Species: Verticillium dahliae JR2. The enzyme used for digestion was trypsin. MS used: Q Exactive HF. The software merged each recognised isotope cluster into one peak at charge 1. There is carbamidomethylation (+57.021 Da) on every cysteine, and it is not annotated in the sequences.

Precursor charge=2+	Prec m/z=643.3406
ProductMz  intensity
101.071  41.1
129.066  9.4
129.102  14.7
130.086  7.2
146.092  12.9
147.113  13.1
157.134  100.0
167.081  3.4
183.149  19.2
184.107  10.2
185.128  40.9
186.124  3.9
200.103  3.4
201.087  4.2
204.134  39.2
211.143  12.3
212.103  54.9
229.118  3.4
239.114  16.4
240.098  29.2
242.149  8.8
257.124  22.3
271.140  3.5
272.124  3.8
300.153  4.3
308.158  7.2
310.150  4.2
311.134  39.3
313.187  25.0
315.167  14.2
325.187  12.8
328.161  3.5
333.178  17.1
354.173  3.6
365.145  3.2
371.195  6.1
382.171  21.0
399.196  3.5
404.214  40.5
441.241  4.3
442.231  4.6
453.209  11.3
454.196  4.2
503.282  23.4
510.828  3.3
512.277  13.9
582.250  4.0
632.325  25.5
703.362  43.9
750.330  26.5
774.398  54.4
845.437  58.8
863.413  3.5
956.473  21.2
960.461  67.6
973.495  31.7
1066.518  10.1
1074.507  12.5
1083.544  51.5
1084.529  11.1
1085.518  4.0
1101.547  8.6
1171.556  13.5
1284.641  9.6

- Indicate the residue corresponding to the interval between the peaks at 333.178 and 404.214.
  Gap of 71.036 observed, consistent with residue mass 71.037 for alanine (A).

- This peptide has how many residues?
  13 residues long.

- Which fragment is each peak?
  {"147.113": "y1", "204.134": "y2", "333.178": "y3", "404.214": "y4", "503.282": "y5", "632.325": "y6", "703.362": "y7", "774.398": "y8", "845.437": "y9", "973.495": "y10", "1101.547": "y11", "185.128": "b2", "313.187": "b3", "441.241": "b4", "512.277": "b5", "129.102": "y1-H2O", "130.086": "y1-NH3", "186.124": "y2-H2O", "315.167": "y3-H2O", "956.473": "y10-NH3", "1083.544": "y11-H2O", "1084.529": "y11-NH3", "157.134": "a2", "200.103": "int(QA)", "201.087": "int(AE)", "229.118": "int(EV)", "242.149": "int(IQ)", "257.124": "int(QQ)", "271.140": "int(QAA)", "272.124": "int(AAE)", "300.153": "int(AEV)", "328.161": "int(QQA)", "371.195": "int(AAEV)", "399.196": "int(QQAA)", "101.071": "imm. Q"}

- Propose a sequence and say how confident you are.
  AIQQAAAEVAEGK
P(correct): 0.99
Other contenders: none

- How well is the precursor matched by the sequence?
  By calculation the m/z is 643.3410, which means an error of -0.6 ppm.